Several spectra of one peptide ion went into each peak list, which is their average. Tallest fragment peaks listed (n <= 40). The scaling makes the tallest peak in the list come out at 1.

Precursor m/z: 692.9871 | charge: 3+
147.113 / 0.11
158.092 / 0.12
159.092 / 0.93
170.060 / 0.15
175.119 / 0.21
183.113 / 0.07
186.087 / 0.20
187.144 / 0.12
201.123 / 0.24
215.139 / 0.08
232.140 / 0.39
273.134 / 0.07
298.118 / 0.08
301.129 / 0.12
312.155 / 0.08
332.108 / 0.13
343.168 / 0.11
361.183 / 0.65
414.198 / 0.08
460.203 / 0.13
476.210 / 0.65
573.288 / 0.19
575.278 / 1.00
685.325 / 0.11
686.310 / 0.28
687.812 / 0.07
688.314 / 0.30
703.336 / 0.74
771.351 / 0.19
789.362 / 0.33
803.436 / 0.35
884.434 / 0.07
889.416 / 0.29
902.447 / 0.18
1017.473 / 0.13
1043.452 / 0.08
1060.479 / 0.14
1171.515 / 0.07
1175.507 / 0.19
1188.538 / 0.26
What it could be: {"KSEDIDTIDGNWQVDEGR": "confident, 99%"}
Formula: C86H133N25O35
Intensity explained: 86%
Bond coverage: 13 of 17
Order taken from the database: K1-D4, G10-N11
Ion assignments:
- 158.09: y1-NH3
- 159.09: imm. W
- 175.12: y1
- 187.14: int. TI-CO
- 215.14: int. TI
- 232.14: y2
- 273.13: int. NW-CO
- 301.13: int. NW
- 332.11: int. SED
- 343.17: y3-H2O
- 361.18: y3
- 460.20: b4
- 476.21: y4
- 573.29: b5
- 575.28: y5
- 685.33: y6-H2O
- 686.31: y6-NH3
- 687.81: b12 2+
- 688.31: b6
- 703.34: y6
- 771.35: b7-H2O
- 789.36: b7
- 884.43: b8-H2O
- 889.42: y7
- 902.45: b8
- 1017.47: b9
- 1043.45: y9-NH3
- 1060.48: y9
- 1171.52: b11-NH3
- 1175.51: y10
- 1188.54: b11

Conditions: Organism: Escherichia coli. Fragmentation by HCD.